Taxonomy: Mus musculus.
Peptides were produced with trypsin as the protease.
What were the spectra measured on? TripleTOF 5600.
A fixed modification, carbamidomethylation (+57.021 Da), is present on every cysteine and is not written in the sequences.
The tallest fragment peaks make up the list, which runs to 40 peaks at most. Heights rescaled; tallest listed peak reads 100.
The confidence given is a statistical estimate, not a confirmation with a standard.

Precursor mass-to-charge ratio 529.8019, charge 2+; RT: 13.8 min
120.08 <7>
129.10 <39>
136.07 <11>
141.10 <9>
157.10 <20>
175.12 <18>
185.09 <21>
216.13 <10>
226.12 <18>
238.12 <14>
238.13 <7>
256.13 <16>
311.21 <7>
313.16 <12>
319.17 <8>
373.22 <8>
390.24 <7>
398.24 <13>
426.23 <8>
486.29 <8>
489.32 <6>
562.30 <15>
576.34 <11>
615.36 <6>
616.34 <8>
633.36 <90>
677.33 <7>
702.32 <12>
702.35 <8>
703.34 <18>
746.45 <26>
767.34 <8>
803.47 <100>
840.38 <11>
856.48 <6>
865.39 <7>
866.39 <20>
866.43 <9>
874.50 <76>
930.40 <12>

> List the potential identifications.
{"SPAGLGSVSKR": "99%"}

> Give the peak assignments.
mz,ion
175.12,y_1
489.32,y_4
576.34,y_5
633.36,y_6
746.45,y_7
803.47,y_8
874.50,y_9
486.29,y_10++
185.09,b_2
256.13,b_3
313.16,b_4
426.23,b_5
373.22,y_3-NH3
615.36,y_6-H2O
616.34,y_6-NH3
856.48,y_9-H2O
238.12,b_3-H2O
157.10,a_2
398.24,a_5
226.12,int. PAG

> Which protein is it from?
Golgi-associated RAB2B interactor protein 3 (Garin3, Q5STT6), residues 582 to 592.